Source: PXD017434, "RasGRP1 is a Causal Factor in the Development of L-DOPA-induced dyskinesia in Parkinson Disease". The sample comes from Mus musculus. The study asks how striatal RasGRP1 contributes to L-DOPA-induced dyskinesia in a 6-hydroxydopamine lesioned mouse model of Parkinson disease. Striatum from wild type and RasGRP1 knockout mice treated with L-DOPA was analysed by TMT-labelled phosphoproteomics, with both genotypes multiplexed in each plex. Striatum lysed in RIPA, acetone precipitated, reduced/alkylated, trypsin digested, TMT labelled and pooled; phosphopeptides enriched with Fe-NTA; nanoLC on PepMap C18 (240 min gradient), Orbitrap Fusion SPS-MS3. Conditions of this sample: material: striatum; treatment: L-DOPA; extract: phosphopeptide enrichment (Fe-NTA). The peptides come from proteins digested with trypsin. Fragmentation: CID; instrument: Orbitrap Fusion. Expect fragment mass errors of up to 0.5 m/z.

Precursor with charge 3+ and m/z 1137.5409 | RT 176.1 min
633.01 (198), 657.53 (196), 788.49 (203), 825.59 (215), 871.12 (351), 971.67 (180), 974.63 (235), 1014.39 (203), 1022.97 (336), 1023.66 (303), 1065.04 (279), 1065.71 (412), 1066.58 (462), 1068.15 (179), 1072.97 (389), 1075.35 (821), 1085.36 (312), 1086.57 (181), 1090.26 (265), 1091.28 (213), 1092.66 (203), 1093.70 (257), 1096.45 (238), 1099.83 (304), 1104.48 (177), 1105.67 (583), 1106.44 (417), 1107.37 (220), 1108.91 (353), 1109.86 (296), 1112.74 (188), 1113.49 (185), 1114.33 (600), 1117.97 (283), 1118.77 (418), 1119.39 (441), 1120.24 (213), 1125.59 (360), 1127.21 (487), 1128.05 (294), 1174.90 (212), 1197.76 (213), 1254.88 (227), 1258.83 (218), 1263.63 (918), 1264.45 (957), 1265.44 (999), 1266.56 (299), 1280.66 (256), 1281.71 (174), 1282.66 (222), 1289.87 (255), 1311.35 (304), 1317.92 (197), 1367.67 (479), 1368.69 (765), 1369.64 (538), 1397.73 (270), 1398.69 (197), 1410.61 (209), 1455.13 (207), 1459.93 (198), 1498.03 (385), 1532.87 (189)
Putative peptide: (tmt)-YIFSPGGLSESPGQLEQQPES(ph)PLNENQR (low, 55%)
Neutral mass: 3409.601 Da
Interpreted peaks: [(825.59, "b14++"), (1065.71, "b18-H2O++ or y18++"), (1114.33, "b19-H2O++"), (1263.63, "y10"), (1280.66, "b10"), (1281.71, "b10 isotope"), (1367.67, "b11"), (1498.03, "b25++")]